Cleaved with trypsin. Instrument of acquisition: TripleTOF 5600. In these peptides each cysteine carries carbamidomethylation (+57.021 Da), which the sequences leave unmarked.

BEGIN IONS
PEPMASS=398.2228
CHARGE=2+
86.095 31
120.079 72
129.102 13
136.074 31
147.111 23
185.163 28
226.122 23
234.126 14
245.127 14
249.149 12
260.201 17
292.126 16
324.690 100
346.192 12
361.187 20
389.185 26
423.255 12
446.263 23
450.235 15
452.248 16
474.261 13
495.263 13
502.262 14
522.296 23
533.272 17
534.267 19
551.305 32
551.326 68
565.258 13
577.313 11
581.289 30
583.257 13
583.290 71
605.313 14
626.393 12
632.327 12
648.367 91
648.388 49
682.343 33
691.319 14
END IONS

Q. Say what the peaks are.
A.
86.095,immonium L/I
120.079,immonium F
129.102,y1-H2O
136.074,immonium Y
147.111,y1
245.127,b2
260.201,y2
292.126,internal-GAY
324.690,y6++
423.255,y3
502.262,internal-PGAYL
551.326,y5
648.367,y6

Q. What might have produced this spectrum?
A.
1. FPGAYLK (confident, 99%)

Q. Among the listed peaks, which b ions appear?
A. b2.

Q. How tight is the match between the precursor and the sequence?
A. The deviation from the calculated m/z of 398.2236 is -2.0 ppm.

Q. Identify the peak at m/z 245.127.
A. It is b2 at m/z 245.127: the first 2 residues (FP), charge 1+.